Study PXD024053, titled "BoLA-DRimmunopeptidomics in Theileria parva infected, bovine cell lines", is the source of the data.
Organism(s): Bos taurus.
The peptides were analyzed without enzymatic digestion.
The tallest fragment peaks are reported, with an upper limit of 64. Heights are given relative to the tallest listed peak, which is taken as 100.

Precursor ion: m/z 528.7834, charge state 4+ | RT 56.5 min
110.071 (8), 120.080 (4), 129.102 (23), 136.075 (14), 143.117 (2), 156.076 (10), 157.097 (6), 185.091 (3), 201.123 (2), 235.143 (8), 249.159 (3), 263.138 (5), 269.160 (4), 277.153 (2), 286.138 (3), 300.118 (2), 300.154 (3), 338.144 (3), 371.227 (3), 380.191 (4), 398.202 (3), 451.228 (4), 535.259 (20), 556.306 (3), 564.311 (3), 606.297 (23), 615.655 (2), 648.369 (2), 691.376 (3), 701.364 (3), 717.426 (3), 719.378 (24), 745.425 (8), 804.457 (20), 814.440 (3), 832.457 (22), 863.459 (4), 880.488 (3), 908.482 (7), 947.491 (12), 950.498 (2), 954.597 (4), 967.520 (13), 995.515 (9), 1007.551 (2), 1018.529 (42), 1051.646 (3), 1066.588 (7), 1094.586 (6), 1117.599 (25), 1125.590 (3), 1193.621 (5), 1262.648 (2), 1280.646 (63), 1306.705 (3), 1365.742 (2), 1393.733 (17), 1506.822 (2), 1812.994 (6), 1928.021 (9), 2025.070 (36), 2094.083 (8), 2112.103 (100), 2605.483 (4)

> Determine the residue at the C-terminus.
Residue: histidine (H).

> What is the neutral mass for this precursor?
Applying (m/z − 1.00728) × 4 yields 2111.104 Da.

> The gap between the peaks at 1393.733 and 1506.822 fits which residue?
gap=113.089; residue=leucine or isoleucine (L/I); residue mass=113.084

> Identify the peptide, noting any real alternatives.
SPDKKYIYVADILAHEIH (near certain)

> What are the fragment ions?
110.071 is imm. H; 136.075 is imm. Y; 156.076 is y1; 157.097 is a2; 185.091 is b2; 235.143 is int(YV-CO); 249.159 is int(YI-CO); 263.138 is int(YV); 269.160 is y2; 277.153 is int(YI); 286.138 is int(VAD); 300.118 is b3; 300.154 is int(ADI); 338.144 is int(AHE); 380.191 is y3-H2O; 398.202 is y3; 451.228 is int(LAHE); 535.259 is y4; 556.306 is b5; 606.297 is y5; 701.364 is b6-H2O; 745.425 is int(PDKKYI); 804.457 is a7; 814.440 is b7-H2O; 832.457 is b7; 947.491 is y8; 967.520 is a8; 995.515 is b8; 1018.529 is y9; 1066.588 is a9; 1094.586 is b9; 1117.599 is y10; 1262.648 is b11-H2O; 1280.646 is b11; 1365.742 is a12; 1393.733 is b12; 1506.822 is b13; 1812.994 is y15; 1928.021 is y16; 2025.070 is y17; 2112.103 is precursor